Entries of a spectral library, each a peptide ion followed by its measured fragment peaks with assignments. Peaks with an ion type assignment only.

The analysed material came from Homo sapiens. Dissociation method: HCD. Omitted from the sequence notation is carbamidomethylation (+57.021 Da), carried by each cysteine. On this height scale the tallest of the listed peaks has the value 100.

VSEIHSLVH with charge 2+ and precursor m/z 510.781
mz:110.072 | intensity:42 | label:imm H
mz:156.078 | intensity:100 | label:y1
mz:159.114 | intensity:16 | label:a2
mz:169.098 | intensity:11 | label:b2-H2O
mz:187.109 | intensity:15 | label:b2
mz:199.073 | intensity:5 | label:internal SE-H2O
mz:217.083 | intensity:10 | label:internal SE
mz:225.099 | intensity:8 | label:internal HS
mz:251.152 | intensity:3 | label:internal IH
mz:255.147 | intensity:18 | label:y2
mz:296.666 | intensity:21 | label:y5^2
mz:298.142 | intensity:37 | label:b3-H2O
mz:316.153 | intensity:20 | label:b3
mz:338.183 | intensity:9 | label:internal IHS
mz:353.208 | intensity:18 | label:y6^2
mz:368.232 | intensity:9 | label:y3
mz:408.724 | intensity:16 | label:y7-H2O^2
mz:417.731 | intensity:11 | label:y7^2
mz:437.254 | intensity:34 | label:y4-H2O
mz:452.239 | intensity:6 | label:y8-H2O^2
mz:455.264 | intensity:31 | label:y4
mz:461.246 | intensity:58 | label:y8^2
mz:467.227 | intensity:9 | label:internal SEIH
mz:501.776 | intensity:9 | label:parent-H2O^2
mz:538.302 | intensity:7 | label:a5
mz:566.299 | intensity:9 | label:b5
mz:574.314 | intensity:7 | label:y5-H2O
mz:592.324 | intensity:52 | label:y5
mz:635.318 | intensity:3 | label:b6-H2O
mz:653.333 | intensity:10 | label:b6
mz:705.406 | intensity:18 | label:y6
mz:748.403 | intensity:17 | label:b7-H2O
mz:766.417 | intensity:24 | label:b7
mz:816.434 | intensity:5 | label:y7-H2O
mz:834.455 | intensity:14 | label:y7
mz:865.480 | intensity:13 | label:b8
mz:921.480 | intensity:19 | label:y8
ID confidence: 99%

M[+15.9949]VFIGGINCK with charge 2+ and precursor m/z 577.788
mz:120.081 | intensity:19 | label:imm F
mz:129.103 | intensity:17 | label:y1-H2O
mz:130.087 | intensity:5 | label:y1-NH3
mz:147.113 | intensity:8 | label:y1
mz:183.113 | intensity:7 | label:b2-CH4SO
mz:219.116 | intensity:100 | label:a2
mz:228.134 | intensity:4 | label:internal IN
mz:247.111 | intensity:40 | label:b2
mz:275.081 | intensity:5 | label:internal NC
mz:289.133 | intensity:3 | label:y2-H2O
mz:307.144 | intensity:19 | label:y2
mz:330.182 | intensity:12 | label:b3-CH4SO
mz:342.177 | intensity:3 | label:internal GGIN
mz:375.203 | intensity:3 | label:internal FIGG
mz:376.168 | intensity:4 | label:b3-H2O
mz:394.180 | intensity:43 | label:b3
mz:404.160 | intensity:10 | label:y3-NH3
mz:421.187 | intensity:27 | label:y3
mz:545.791 | intensity:4 | label:parent-CH4SO^2
mz:557.307 | intensity:3 | label:b6-CH4SO
mz:591.292 | intensity:10 | label:y5
mz:631.287 | intensity:5 | label:y6-NH3
mz:648.314 | intensity:65 | label:y6
mz:761.398 | intensity:34 | label:y7
mz:908.466 | intensity:43 | label:y8
mz:1007.539 | intensity:4 | label:y9
ID confidence: 99%